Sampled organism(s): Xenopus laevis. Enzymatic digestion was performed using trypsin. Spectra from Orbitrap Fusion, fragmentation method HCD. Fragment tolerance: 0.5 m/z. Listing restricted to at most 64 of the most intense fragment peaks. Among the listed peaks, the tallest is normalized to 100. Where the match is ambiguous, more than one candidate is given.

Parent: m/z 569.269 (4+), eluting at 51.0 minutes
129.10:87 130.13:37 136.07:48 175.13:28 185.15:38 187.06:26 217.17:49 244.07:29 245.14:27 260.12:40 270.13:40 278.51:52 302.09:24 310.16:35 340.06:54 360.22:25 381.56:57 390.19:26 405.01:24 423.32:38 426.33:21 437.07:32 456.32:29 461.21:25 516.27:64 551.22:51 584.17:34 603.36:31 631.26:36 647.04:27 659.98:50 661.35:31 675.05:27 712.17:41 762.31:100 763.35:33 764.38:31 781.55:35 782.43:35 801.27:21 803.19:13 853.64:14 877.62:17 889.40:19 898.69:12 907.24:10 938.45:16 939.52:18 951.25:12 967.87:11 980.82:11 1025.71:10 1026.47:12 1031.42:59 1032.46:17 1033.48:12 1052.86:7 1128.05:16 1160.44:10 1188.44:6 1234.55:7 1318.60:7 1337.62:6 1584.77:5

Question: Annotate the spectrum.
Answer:
| m/z | ion |
|---|---|
| 129.10 | y1-H2O |
| 340.06 | b3 |
| 390.19 | y3 |
| 405.01 | b7++ |
| 437.07 | b4 |
| 516.27 | y9++ |
| 584.17 | b5 |
| 631.26 | y11++ |
| 659.98 | y12++ |
| 712.17 | b6 |
| 762.31 | y6 |
| 763.35 | y6 13C |
| 781.55 | y14++ |
| 967.87 | y17++ |
| 1025.71 | y18++ |
| 1031.42 | y9 |
| 1032.46 | y9 13C |
| 1160.44 | y10 |
| 1318.60 | y12 |

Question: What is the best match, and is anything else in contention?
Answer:
1) SHDPFQPFGTEPGDPFQSRK [99%]

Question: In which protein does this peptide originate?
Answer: Epidermal growth factor receptor pathway substrate 15-like 1 S homeolog isoform X1 (eps15l1.S, A0A8J1LMY0), residues 824 to 843 (not unique: other genes encoding it, 3).